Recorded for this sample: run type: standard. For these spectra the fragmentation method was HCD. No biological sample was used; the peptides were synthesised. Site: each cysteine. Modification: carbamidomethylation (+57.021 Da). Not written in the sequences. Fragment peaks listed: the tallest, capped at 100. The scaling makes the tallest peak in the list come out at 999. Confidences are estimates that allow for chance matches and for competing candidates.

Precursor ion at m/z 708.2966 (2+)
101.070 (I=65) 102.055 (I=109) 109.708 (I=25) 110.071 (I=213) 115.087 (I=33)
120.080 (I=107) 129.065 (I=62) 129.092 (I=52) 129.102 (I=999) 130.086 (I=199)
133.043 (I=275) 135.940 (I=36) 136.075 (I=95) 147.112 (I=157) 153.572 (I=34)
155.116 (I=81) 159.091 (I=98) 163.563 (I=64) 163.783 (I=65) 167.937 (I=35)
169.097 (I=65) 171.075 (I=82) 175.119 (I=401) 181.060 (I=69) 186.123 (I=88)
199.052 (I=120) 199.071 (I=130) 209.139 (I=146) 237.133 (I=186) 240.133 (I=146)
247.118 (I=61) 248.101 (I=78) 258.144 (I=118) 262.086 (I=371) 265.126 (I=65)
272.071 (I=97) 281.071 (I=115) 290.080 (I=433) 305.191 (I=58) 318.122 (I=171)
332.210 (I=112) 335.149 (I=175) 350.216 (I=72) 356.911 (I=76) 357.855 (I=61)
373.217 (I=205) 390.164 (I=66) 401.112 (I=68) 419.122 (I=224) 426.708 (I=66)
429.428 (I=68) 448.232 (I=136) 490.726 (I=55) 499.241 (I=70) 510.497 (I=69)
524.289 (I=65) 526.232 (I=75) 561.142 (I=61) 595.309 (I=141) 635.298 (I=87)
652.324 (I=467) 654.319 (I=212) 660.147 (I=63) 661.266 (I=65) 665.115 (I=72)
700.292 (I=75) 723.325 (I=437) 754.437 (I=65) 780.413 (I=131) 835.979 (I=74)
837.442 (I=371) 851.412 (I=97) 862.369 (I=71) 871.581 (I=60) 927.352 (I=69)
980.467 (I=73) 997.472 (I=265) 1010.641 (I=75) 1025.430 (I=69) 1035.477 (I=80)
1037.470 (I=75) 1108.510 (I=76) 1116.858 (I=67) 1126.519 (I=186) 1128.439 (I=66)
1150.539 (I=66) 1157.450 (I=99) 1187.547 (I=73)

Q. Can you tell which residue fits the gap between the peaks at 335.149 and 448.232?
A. That is a gap of 113.083, so it matches leucine or isoleucine (L/I) (residue mass 113.084).

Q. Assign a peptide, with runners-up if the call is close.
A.
1. CEECGKGFICR	99%

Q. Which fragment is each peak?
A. 102.055 [E immonium] | 120.080 [F immonium] | 133.043 [a1] | 175.119 [y1] | 262.086 [a2] | 272.071 [b2-H2O] | 290.080 [b2] | 318.122 [y2-NH3] | 335.149 [y2] | 401.112 [b3-H2O] | 419.122 [b3] | 448.232 [y3] | 490.726 [y8-NH3²⁺] | 499.241 [y8²⁺] | 561.142 [b4-H2O] | 595.309 [y4] | 635.298 [y5-NH3] | 652.324 [y5] | 780.413 [y6] | 837.442 [y7] | 997.472 [y8] | 1108.510 [y9-H2O] | 1126.519 [y9]

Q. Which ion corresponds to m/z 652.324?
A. The peak at m/z 652.324 comes from y5, that is, the last 5 residues (GFICR), charge 1+.

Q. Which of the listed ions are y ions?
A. y1, y2, y3, y4, y5, y6, y7, y8 and y9.